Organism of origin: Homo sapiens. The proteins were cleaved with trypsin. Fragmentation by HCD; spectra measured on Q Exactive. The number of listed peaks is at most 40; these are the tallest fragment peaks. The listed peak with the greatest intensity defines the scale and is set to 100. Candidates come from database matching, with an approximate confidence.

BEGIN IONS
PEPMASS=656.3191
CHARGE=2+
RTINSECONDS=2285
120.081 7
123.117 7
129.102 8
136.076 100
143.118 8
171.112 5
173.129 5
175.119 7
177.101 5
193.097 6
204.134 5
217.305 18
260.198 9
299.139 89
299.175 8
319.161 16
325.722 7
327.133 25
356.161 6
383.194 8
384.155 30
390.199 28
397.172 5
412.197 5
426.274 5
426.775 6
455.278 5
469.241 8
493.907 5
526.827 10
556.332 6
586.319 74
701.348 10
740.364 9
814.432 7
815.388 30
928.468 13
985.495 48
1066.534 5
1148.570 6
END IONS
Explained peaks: 129.102 [y1-H2O], 136.076 [imm. Y], 143.118 [GI-CO internal], 171.112 [GI internal], 299.139 [a2], 319.161 [y2], 327.133 [b2], 356.161 [a3], 383.194 [DPVA internal], 384.155 [b3], 390.199 [y3], 586.319 [y5], 701.348 [y6], 815.388 [y7], 928.468 [y8], 985.495 [y9], 1148.570 [y10]
Putative IDs: {"YYGINDPVAD[Carbamidomethyl]K": "55%", "YYGINDPVADK[Carbamidomethyl]": "20%"}
These differ only in where the modification sits.
Measured neutral mass: 1310.624 Da